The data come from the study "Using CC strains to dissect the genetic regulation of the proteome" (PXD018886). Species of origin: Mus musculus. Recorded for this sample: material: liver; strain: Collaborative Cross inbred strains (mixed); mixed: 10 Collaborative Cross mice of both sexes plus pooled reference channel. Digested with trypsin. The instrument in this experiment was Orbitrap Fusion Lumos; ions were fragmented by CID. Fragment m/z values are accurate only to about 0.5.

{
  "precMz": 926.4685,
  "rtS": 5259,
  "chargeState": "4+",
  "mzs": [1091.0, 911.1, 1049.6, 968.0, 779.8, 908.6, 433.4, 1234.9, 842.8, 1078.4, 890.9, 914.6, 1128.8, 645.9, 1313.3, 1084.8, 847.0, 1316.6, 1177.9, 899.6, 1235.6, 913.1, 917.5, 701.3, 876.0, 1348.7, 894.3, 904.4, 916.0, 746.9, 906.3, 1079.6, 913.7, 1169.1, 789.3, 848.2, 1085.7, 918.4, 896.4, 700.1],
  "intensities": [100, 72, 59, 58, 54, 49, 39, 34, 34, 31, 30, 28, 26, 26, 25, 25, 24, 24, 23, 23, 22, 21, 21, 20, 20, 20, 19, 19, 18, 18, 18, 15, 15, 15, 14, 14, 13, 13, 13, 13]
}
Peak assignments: 433.4: y(2), 701.3: b(11)++, 847.0: b(14)++, 908.6: b(7)-NH3, 968.0: b(16)++, 1049.6: b(17)++, 1078.4: b(18)++, 1079.6: y(17)++, 1128.8: b(19)++, 1169.1: b(20)-H2O++, 1177.9: y(8), 1234.9: y(9), 1235.6: b(21)++, 1313.3: b(23)++, 1348.7: y(10)
First choice: [TMT6plex]-NASGQTHYLSLSGFELYGTVNGVC[Carbamidomethyl]EDQLGK[TMT6plex] [0.90]
Organism: Mus musculus | Precursor neutral mass: 3701.845 Da